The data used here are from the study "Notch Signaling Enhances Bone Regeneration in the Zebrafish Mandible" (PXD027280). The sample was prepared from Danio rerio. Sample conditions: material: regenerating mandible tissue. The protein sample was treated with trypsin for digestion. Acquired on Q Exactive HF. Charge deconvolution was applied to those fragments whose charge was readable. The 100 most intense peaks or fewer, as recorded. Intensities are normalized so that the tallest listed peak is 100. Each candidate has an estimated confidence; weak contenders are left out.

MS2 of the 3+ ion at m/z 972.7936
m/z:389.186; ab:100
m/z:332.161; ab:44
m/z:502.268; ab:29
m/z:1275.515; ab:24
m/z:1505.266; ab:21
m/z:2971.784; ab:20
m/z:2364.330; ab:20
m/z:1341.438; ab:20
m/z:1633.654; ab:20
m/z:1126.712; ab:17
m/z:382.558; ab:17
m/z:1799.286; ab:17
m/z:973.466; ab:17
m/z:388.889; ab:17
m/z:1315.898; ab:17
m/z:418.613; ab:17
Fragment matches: b3 (332.161), b4 (389.186), b5 (502.268), y11 (1275.515)
Matches:
#1 [Acetyl]-AFAGILNEADITAALQAC[Carbamidomethyl]QAADSFDYK, probability 0.60
Measured neutral mass: 2915.359 Da